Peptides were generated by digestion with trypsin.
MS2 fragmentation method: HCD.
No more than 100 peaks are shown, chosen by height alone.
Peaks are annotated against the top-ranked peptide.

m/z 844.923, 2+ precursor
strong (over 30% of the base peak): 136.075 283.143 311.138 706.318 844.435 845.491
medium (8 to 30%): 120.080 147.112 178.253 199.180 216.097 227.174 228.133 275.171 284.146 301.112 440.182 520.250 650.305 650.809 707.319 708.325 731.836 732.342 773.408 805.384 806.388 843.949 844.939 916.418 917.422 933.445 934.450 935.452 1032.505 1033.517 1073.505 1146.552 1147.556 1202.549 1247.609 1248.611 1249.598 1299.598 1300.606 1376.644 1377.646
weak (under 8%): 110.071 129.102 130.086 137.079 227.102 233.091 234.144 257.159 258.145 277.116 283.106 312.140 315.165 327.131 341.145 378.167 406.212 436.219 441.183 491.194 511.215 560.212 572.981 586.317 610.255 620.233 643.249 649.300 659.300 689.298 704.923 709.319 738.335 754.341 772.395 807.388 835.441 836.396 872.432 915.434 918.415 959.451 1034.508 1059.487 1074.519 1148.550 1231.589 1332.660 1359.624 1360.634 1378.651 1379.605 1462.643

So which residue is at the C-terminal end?
Lysine, written K.

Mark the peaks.
147.11 -> y1; 234.14 -> y2; 872.43 -> y8; 1073.51 -> y10; 1202.55 -> y11; 1299.60 -> y12; 650.31 -> y12(2+); 731.84 -> y13(2+); 227.17 -> b2; 129.10 -> y1-H2O; 130.09 -> y1-NH3; 199.18 -> a2; 341.15 -> int. PEN; 120.08 -> F immonium; 136.08 -> Y immonium; 137.08 -> Y immonium+i; 650.81 -> y12(2+)+i; 732.34 -> y13(2+)+i; 1300.61 -> y12+i

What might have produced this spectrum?
ILYPENSTTTTFSSK
Posterior probability: 99%

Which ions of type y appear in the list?
y1, y2, y8, y10, y11, y12 and y13.

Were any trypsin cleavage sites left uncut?
No missed cleavages.

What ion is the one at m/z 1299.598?
The m/z 1299.598 peak is y12, meaning the last 12 residues (PENSTTTTFSSK), charge 1+.

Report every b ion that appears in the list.
b2.